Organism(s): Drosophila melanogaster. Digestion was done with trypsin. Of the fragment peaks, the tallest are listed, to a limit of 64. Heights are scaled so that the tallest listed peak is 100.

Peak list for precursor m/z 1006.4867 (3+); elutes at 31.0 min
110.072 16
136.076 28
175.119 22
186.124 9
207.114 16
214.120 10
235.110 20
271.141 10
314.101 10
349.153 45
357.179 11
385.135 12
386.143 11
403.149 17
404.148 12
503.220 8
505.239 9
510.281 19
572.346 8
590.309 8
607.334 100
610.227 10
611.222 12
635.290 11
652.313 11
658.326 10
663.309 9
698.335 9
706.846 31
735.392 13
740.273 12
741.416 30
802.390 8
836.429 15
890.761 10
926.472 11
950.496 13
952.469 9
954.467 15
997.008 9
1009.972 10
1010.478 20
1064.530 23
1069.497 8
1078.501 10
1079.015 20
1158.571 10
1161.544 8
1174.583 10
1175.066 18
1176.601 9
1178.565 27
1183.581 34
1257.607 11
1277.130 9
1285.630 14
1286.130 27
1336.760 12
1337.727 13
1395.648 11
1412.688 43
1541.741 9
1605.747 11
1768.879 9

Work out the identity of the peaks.
110.072 immonium H; 136.076 immonium Y; 175.119 y1; 186.124 int. NV-CO; 207.114 y3²⁺; 214.120 int. NV; 235.110 b2; 271.141 int. NVG; 349.153 b3; 357.179 int. INE; 505.239 b5; 510.281 y4; 590.309 y5-NH3; 607.334 y5; 635.290 b6-NH3; 652.313 b6; 658.326 y11²⁺; 698.335 y12-NH3²⁺; 706.846 y12²⁺; 735.392 y6; 836.429 y7; 950.496 y8; 1009.972 y17²⁺; 1010.478 y17²⁺ isotope; 1064.530 y9; 1069.497 b10-NH3; 1078.501 y18²⁺; 1161.544 y10-NH3; 1174.583 y20-H2O²⁺; 1175.066 y20-NH3²⁺; 1178.565 y10; 1183.581 y20²⁺; 1277.130 y22-NH3²⁺; 1285.630 y22²⁺; 1286.130 y22²⁺ isotope; 1395.648 y12-NH3; 1412.688 y12; 1541.741 y13; 1605.747 b14; 1768.879 y15

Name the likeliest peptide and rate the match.
1. YANVGFPIHSYINEPHNNNTQPPTHR - almost certain, 99%

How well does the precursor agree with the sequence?
Referenced to the computed m/z of 1006.4849, the error is +1.8 ppm.

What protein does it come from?
PDGF- and VEGF-receptor related, isoform J (Pvr, E1JHB7), residues 1075 to 1100 (shared; other genes: 1).